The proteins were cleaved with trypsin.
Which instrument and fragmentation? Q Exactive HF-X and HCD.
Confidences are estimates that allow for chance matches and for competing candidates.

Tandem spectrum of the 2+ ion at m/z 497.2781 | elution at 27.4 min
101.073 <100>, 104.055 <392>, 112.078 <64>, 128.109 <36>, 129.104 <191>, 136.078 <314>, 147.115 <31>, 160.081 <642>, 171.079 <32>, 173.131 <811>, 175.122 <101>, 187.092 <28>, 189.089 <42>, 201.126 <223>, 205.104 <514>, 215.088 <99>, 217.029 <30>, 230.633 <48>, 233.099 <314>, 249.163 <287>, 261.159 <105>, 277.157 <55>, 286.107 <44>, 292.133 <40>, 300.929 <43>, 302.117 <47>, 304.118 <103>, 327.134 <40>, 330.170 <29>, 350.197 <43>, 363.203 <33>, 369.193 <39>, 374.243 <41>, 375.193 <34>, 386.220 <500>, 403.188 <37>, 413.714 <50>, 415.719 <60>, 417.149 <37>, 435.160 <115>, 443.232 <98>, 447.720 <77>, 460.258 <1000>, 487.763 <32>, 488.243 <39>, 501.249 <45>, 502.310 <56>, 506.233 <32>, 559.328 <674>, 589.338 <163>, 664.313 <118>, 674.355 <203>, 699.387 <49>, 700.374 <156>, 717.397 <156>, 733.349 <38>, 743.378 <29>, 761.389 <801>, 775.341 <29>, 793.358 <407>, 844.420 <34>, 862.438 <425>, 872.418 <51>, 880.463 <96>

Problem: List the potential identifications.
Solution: IYQSGAINK
Confidence: firm

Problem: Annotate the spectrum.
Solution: 147.115 is y1, 261.159 is y2, 374.243 is y3, 502.310 is y5, 589.338 is y6, 717.397 is y7, 880.463 is y8, 277.157 is b2, 129.104 is y1-18, 699.387 is y7-18, 700.374 is y7-17, 350.197 is y7-18^2, 249.163 is a2, 101.073 is immonium Q, 136.078 is immonium Y
Another precursor seems to contribute: MTSDVPSTR, 2+, precursor 497.24. Ions: 175.122 is y1, 233.099 is b2, 363.203 is y3, 435.160 is b4, 460.258 is y4, 559.328 is y5, 674.355 is y6, 761.389 is y7, 862.438 is y8